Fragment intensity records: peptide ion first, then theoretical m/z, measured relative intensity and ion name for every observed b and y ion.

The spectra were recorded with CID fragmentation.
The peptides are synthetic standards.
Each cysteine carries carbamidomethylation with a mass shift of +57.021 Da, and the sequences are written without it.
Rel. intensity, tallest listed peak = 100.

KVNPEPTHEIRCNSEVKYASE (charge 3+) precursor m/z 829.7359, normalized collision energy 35
-----
> 235.09;1 [y2]
> 306.13;2 [y3]
> 342.21;4 [b3]
> 452.24;2 [b8++]
> 469.19;4 [y4]
> 513.74;1 [y9++]
> 516.76;3 [b9++]
> 568.31;6 [b5]
> 597.29;12 [y5]
> 651.35;4 [b11++]
> 671.81;5 [y11++]
> 696.36;11 [y6]
> 728.35;51 [y12++]
> 731.37;4 [b12++]
> 766.41;4 [b7]
> 788.39;9 [b13++]
> 792.87;3 [y13++]
> 831.90;2 [b14++]
> 861.40;2 [y14++]
> 896.43;25 [b15++]
> 903.47;3 [b8]
> 912.43;15 [y8]
> 945.96;82 [b16++]
> 960.45;34 [y16++]
> 1010.01;66 [b17++]
> 1024.97;9 [y17++]
> 1026.47;2 [y9]
> 1032.51;19 [b9]
> 1073.50;100 [y18++]
> 1091.54;9 [b18++]
> 1127.06;10 [b19++]
> 1130.52;55 [y19++]
> 1145.59;2 [b10]
> 1170.57;2 [b20++]
> 1180.05;32 [y20++]
> 1186.50;3 [y10]
> 1342.61;2 [y11]
-----

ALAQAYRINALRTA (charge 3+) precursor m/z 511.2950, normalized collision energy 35
-----
> 185.13;8 [b2]
> 256.17;4 [b3]
> 323.19;1 [y6++]
> 347.20;2 [y3]
> 379.73;1 [y7++]
> 384.22;4 [b4]
> 387.72;4 [b7++]
> 444.26;11 [b8++]
> 455.26;8 [b5]
> 457.78;11 [y8++]
> 460.29;6 [y4]
> 501.28;3 [b9++]
> 531.32;5 [y5]
> 536.80;4 [b10++]
> 539.31;28 [y9++]
> 574.83;24 [y10++]
> 593.34;2 [b11++]
> 618.32;4 [b6]
> 638.86;20 [y11++]
> 645.37;5 [y6]
> 671.39;2 [b12++]
> 674.38;100 [y12++]
> 721.91;5 [b13++]
> 730.92;3 [y13++]
> 758.45;2 [y7]
> 774.43;1 [b7]
-----

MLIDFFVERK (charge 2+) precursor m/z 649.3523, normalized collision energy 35
-----
> 245.13;35 [b2]
> 303.21;27 [y2]
> 339.70;2 [y5++]
> 358.22;10 [b3]
> 413.23;12 [y6++]
> 432.26;17 [y3]
> 470.75;12 [y7++]
> 473.24;38 [b4]
> 527.29;91 [y8++]
> 531.32;33 [y4]
> 576.30;6 [b9++]
> 583.83;28 [y9++]
> 620.31;15 [b5]
> 678.39;53 [y5]
> 767.38;14 [b6]
> 825.46;100 [y6]
> 866.45;4 [b7]
> 940.49;85 [y7]
> 995.49;10 [b8]
> 1053.57;57 [y8]
> 1151.59;13 [b9]
> 1166.66;5 [y9]
-----

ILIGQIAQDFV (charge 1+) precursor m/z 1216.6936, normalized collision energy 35
-----
> 508.24;7 [y4]
> 525.34;14 [b5]
> 579.28;7 [y5]
> 638.42;26 [b6]
> 692.36;12 [y6]
> 709.46;19 [b7]
> 820.42;11 [y7]
> 837.52;32 [b8]
> 877.44;14 [y8]
> 952.55;76 [b9]
> 990.53;24 [y9]
> 1099.61;100 [b10]
> 1103.61;2 [y10]
-----

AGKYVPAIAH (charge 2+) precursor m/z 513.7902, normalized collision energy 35
-----
> 156.08;20 [y1]
> 227.11;19 [y2]
> 254.65;1 [y5++]
> 257.16;17 [b3]
> 340.20;6 [y3]
> 400.74;3 [b8++]
> 411.24;4 [y4]
> 420.22;47 [b4]
> 436.26;1 [b9++]
> 449.76;51 [y8++]
> 478.27;15 [y9++]
> 508.29;49 [y5]
> 519.29;17 [b5]
> 607.36;63 [y6]
> 616.35;4 [b6]
> 687.38;7 [b7]
> 770.42;100 [y7]
> 800.47;28 [b8]
> 871.50;74 [b9]
> 898.51;1 [y8]
-----

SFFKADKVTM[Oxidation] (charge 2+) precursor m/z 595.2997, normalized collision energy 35
-----
> 235.11;21 [b2]
> 267.10;30 [y2]
> 348.67;3 [b6++]
> 366.17;6 [y3]
> 382.18;12 [b3]
> 404.72;12 [y7++]
> 462.25;5 [b8++]
> 478.25;89 [y8++]
> 494.26;17 [y4]
> 510.27;7 [b4]
> 512.78;12 [b9++]
> 551.78;16 [y9++]
> 581.31;16 [b5]
> 609.29;26 [y5]
> 680.33;100 [y6]
> 696.34;16 [b6]
> 808.42;41 [y7]
> 824.43;12 [b7]
> 923.50;35 [b8]
> 955.49;24 [y8]
> 1024.55;15 [b9]
-----

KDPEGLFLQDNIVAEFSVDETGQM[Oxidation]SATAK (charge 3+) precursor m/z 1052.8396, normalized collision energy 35
-----
> 312.65;4 [y6++]
> 319.20;18 [y3]
> 320.67;2 [b6++]
> 376.68;3 [y7++]
> 390.23;13 [y4]
> 394.20;2 [b7++]
> 450.74;3 [b8++]
> 455.72;5 [y9++]
> 470.22;4 [b4]
> 477.27;16 [y5]
> 514.77;6 [b9++]
> 520.24;4 [y10++]
> 527.25;2 [b5]
> 577.75;4 [y11++]
> 624.30;13 [y6]
> 627.29;4 [y12++]
> 629.31;4 [b11++]
> 640.33;17 [b6]
> 670.80;6 [y13++]
> 685.85;9 [b12++]
> 735.39;21 [b13++]
> 744.34;13 [y14++]
> 752.36;26 [y7]
> 770.90;19 [b14++]
> 787.40;20 [b7]
> 808.86;22 [y15++]
> 809.38;100 [y8]
> 835.43;21 [b15++]
> 844.38;13 [y16++]
> 893.91;14 [y17++]
> 900.48;31 [b8]
> 908.96;39 [b16++]
> 910.43;67 [y9]
> 950.45;9 [y18++]
> 952.48;45 [b17++]
> 1002.01;63 [b18++]
> 1007.48;22 [y19++]
> 1028.54;44 [b9]
> 1039.47;47 [y10]
> 1064.99;3 [y20++]
> 1124.04;27 [b20++]
> 1129.02;7 [y21++]
> 1143.57;10 [b10]
> 1154.50;99 [y11]
> 1174.57;57 [b21++]
> 1185.56;20 [y22++]
> 1203.08;31 [b22++]
> 1253.57;43 [y12]
> 1257.61;6 [b11]
> 1259.09;19 [y23++]
> 1267.11;38 [b23++]
> 1315.64;2 [y24++]
> 1340.60;73 [y13]
> 1344.15;5 [y25++]
> 1370.70;23 [b12]
> 1384.14;25 [b25++]
> 1408.67;12 [y26++]
> 1419.66;56 [b26++]
> 1457.19;11 [y27++]
> 1469.76;54 [b13]
> 1487.67;21 [y14]
> 1505.70;37 [b28++]
> 1514.71;2 [y28++]
> 1540.80;12 [b14]
> 1616.71;7 [y15]
> 1669.84;12 [b15]
> 1687.75;7 [y16]
> 1786.82;4 [y17]
> 1816.91;4 [b16]
-----

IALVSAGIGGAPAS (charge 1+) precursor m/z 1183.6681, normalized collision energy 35
-----
> 572.30;1 [y7]
> 612.37;4 [b7]
> 629.33;5 [y8]
> 700.36;3 [y9]
> 725.46;11 [b8]
> 782.48;4 [b9]
> 787.39;6 [y10]
> 839.50;10 [b10]
> 886.46;2 [y11]
> 910.54;100 [b11]
> 999.55;2 [y12]
> 1007.59;2 [b12]
> 1078.63;16 [b13]
-----